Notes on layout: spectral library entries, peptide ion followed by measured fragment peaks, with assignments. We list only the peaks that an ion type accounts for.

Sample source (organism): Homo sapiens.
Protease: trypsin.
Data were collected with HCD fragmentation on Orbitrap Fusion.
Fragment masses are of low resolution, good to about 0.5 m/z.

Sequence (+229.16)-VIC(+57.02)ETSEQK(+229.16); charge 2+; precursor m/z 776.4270
1223.73 = 537 y8, 1110.62 = 526 y7
1048.61 = 200 b7, 950.56 = 222 y6
832.54 = 229 b5, 821.48 = 272 y5
767.62 = 478 prec-H2O²⁺, 731.43 = 326 b4
720.45 = 233 y4, 602.44 = 324 b3
574.41 = 187 a3, 504.33 = 341 y2
442.36 = 412 b2, 376.33 = 726 y1
358.31 = 243 y1-H2O, 329.32 = 999 b1
301.31 = 620 a1
Certainty: 0.99

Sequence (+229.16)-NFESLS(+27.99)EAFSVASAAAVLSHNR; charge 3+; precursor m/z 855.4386
1282.78 = 499 y13, 1195.78 = 259 y12 or b21²⁺
1136.67 = 341 b8+i, 1135.62 = 999 b8
1097.62 = 283 y11+i, 1096.69 = 878 y11
1065.58 = 294 b7+i, 1064.62 = 758 b7
1025.62 = 687 y10, 938.60 = 745 y9
935.62 = 356 b6, 867.45 = 568 y8
820.55 = 374 b5, 796.47 = 416 y7
725.47 = 376 y6, 707.40 = 647 b4
626.44 = 394 y5, 620.45 = 583 b3
513.29 = 496 y4, 501.24 = 496 y15³⁺
473.33 = 395 b2-H2O, 175.15 = 257 y1
Certainty: 0.85

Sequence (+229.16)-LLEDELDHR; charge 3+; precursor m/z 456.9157
829.52 = 116 b5, 784.46 = 71 y6
701.47 = 97 b4+i, 700.45 = 385 b4
669.39 = 54 y5, 586.44 = 63 b3+i
585.43 = 210 b3, 540.39 = 96 y4
427.18 = 127 y3, 343.24 = 999 b1
315.30 = 172 a1, 312.22 = 744 y2
294.19 = 83 y2-H2O, 271.00 = 86 y4²⁺
175.15 = 261 y1, 158.11 = 63 y1-NH3
Certainty: 0.99

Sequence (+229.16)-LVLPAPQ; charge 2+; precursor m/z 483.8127
723.55 = 351 b5, 652.56 = 170 b4
556.33 = 97 b3+i, 555.43 = 822 b3
527.40 = 73 a3, 508.32 = 34 y5-NH3
443.47 = 59 b2+i, 442.39 = 453 b2
414.43 = 119 a2, 343.27 = 352 b1
315.26 = 133 y3 or a1, 244.18 = 999 y2
227.18 = 115 y2-NH3, 147.07 = 310 y1
Certainty: 0.99

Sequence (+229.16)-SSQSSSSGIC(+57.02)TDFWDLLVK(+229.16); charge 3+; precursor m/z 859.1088
1573.85 = 82 b13, 1427.79 = 231 b12+i
1426.74 = 211 b12, 1211.50 = 69 b10+i
1210.63 = 121 b10, 1051.59 = 252 b9+i
1050.63 = 635 b9, 1022.65 = 98 y16²⁺
1002.86 = 169 y6, 938.64 = 279 b8+i
937.52 = 456 b8, 880.59 = 166 b7 or b14²⁺
817.59 = 118 y5+i, 816.62 = 528 y5
793.46 = 151 b6, 787.55 = 105 b13²⁺
707.44 = 70 b5+i, 706.40 = 158 b5
702.53 = 146 y4+i, 701.52 = 303 y4
688.42 = 86 b5-H2O, 656.49 = 74 b11²⁺
619.28 = 108 b4, 589.51 = 130 y3+i
588.48 = 400 y3, 532.42 = 149 b3
476.34 = 293 y2+i, 475.39 = 999 y2
376.32 = 790 y1, 159.03 = 218 immonium W
Certainty: 0.99

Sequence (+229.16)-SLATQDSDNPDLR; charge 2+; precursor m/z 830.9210
1486.80 = 37 b12, 1373.71 = 140 b11
1344.80 = 56 y12, 1231.58 = 75 y11
1162.73 = 43 b9+i, 1161.61 = 114 b9
1160.58 = 50 y10, 1144.61 = 25 b9-NH3
1133.63 = 36 a9, 1048.60 = 29 b8+i
1047.59 = 253 b8, 932.56 = 34 b7
931.51 = 42 y8, 846.54 = 31 b6+i
845.53 = 235 b6, 822.08 = 46 prec-H2O²⁺
817.28 = 35 y7+i, 816.41 = 247 y7
730.46 = 101 b5, 729.39 = 27 y6
615.40 = 43 y5+i, 614.36 = 374 y5
603.39 = 35 b4+i, 602.39 = 123 b4
597.38 = 83 y5-NH3, 584.51 = 35 b4-H2O
501.40 = 199 b3, 500.34 = 91 y4
473.37 = 50 a3, 431.27 = 25 b2+i
430.35 = 209 b2, 403.28 = 34 y3
402.38 = 115 a2, 386.31 = 28 y3-NH3
317.23 = 229 b1, 288.21 = 999 y2
271.27 = 83 y2-NH3, 175.16 = 238 y1
158.11 = 43 y1-NH3
Certainty: 0.99